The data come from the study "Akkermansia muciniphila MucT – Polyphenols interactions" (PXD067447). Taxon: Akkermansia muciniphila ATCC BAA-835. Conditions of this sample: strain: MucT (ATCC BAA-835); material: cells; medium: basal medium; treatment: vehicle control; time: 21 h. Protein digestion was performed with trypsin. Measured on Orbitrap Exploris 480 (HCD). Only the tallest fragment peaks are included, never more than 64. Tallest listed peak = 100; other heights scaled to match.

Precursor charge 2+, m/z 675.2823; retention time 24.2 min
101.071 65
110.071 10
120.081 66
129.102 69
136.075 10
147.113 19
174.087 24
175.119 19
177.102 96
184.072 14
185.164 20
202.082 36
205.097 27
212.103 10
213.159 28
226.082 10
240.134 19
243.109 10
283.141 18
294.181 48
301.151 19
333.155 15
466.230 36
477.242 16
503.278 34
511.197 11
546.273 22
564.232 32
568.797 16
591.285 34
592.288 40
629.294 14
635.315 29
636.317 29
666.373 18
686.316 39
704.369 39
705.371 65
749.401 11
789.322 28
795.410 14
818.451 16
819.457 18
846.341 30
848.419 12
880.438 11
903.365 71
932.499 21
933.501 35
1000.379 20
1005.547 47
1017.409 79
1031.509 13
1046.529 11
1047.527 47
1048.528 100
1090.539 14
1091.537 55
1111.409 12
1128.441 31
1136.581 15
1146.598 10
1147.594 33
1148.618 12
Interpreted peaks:
147.11,y1 +K
294.18,y2 +F
466.23,y4 +GD
629.29,y5 +Y
686.32,y6 +G
789.32,y7 +C
846.34,y8 +G
903.37,y9 +G
1017.41,y10 +N
205.10,b2 +GF
333.16,b3 +Q
129.10,y1-H2O
1000.38,y10-NH3
1128.44,y11-NH3
564.23,y11-H2O^2+
177.10,a2
101.07,imm(Q)
120.08,imm(F)
136.08,imm(Y)
Match: GFQNGGCGYGDFK
Confidence: secure
Modifications: none | Formula: C59H80N16O19S | Precursor mass error: -0.4 ppm | Bonds covered: 10 of 12 | Species: Akkermansia muciniphila | Residues whose order the peaks leave open: G1-F2, G10-D11